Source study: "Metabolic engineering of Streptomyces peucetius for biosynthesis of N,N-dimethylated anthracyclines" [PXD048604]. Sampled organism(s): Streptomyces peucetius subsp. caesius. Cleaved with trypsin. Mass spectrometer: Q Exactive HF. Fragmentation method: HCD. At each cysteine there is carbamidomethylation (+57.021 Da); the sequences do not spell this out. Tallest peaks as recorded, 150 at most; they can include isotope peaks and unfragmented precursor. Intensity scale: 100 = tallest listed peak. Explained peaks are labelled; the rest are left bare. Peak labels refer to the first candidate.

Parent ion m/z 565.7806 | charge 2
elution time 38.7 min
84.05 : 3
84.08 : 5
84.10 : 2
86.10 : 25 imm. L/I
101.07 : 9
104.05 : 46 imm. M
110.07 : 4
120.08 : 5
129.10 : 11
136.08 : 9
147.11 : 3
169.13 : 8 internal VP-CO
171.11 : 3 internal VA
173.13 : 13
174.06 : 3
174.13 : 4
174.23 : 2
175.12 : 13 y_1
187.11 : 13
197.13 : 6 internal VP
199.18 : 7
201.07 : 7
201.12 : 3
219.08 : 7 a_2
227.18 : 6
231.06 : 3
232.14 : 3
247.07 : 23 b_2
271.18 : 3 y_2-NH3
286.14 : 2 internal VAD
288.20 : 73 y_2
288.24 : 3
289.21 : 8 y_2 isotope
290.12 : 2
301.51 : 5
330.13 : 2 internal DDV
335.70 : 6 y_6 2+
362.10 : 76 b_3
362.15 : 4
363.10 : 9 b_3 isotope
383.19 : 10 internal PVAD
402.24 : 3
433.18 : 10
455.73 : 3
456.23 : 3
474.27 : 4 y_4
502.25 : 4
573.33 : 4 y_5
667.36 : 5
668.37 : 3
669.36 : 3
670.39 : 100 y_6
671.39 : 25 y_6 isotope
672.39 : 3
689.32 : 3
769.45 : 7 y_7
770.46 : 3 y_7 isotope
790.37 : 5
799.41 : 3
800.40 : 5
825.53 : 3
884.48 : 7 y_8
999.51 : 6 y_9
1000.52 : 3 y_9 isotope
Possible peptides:
  MDDVPVADIR (0.99)
Calculated monoisotopic mass: 1129.5438 Da; Precursor mass error: +2.6 ppm; Intensity explained: 72%; Bonds covered: 8 of 9; Protein match: ATP synthase subunit alpha (atpA, A0ABY6IC07); Position in protein: 457-466; Neutral mass: 1129.547 Da; Order not shown by the fragments: A7-D8